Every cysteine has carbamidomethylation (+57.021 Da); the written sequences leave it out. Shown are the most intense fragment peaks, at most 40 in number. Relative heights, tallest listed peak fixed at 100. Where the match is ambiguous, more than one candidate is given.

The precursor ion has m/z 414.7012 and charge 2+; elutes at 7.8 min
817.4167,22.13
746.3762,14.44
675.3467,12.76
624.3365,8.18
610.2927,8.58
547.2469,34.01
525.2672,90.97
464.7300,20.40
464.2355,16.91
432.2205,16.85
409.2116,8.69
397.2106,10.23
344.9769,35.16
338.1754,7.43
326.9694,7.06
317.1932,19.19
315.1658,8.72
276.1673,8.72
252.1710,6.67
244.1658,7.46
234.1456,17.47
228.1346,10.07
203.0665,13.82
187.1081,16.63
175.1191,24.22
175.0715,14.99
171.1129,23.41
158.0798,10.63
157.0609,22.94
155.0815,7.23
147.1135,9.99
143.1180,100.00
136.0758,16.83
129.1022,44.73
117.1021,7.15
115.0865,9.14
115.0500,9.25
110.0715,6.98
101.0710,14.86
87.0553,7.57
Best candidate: [Gln->pyro-Glu]-QNGGNVTR (probable, 90%)
Error: -0.9 ppm; Backbone bonds with an ion: 2 of 7; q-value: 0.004; Organism: Escherichia coli; Neutral mass: 827.388 Da; Residues whose order the peaks leave open: Q1-V6
Marked peaks: 87.0553 is N immonium, 101.0710 is Q immonium, 175.1191 is y1, 276.1673 is y2

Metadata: Species: Escherichia coli. Sample details: strain: ATCC 700721; material: cells; treatment: iron replete (10 µM FeSO4); medium: M9 minimal medium; extract: phosphopeptide enrichment (TiO2). The enzyme used for digestion was trypsin. Instrument: Orbitrap Exploris 240, HCD.